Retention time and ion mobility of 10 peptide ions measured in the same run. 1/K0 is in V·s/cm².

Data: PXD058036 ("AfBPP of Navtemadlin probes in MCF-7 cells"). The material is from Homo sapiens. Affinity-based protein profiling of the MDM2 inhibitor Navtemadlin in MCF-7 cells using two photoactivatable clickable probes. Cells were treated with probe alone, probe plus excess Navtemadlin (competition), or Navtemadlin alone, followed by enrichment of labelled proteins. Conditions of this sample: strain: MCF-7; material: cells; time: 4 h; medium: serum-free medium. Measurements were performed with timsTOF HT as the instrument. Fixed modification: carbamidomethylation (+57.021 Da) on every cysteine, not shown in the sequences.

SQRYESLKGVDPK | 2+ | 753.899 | 5.1 min | 0.981
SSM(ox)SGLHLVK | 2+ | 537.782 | 6.1 min | 0.874
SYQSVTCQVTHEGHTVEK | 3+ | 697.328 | 6.6 min | 0.907
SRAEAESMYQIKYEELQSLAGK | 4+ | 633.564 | 13.5 min | 0.875
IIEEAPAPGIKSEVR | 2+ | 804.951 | 7.7 min | 1.067
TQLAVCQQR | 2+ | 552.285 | 4.9 min | 0.862
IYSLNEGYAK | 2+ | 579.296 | 7.8 min | 0.894
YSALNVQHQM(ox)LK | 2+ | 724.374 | 6.9 min | 1.019
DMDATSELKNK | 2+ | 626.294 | 5.4 min | 0.933
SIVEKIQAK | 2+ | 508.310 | 6.0 min | 0.870